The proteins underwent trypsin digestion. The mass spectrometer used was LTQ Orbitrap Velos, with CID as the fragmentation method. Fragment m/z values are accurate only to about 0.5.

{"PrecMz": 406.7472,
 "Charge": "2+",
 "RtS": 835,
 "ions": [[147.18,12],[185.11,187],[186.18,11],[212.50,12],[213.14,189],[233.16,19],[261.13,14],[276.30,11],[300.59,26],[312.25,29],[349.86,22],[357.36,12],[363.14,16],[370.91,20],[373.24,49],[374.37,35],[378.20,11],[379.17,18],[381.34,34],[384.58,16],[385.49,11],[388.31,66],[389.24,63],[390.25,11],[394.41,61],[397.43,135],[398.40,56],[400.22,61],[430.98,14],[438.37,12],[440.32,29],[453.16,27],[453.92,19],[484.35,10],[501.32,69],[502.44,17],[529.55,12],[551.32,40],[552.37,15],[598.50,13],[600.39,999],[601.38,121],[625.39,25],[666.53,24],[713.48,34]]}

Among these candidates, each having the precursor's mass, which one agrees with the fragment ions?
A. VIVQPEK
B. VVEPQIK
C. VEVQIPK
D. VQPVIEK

A = VIVQPEK. Series b and y, matched ions: 12 for A, 5 for B, 4 for C and 6 for D.

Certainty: 0.99
Annotation:
  185.11 a2
  213.14 b2
  312.25 b3
  373.24 y3
  440.32 b4
  501.32 y4
  502.44 y4 iso1
  600.39 y5
  601.38 y5 iso1
  666.53 b6
  713.48 y6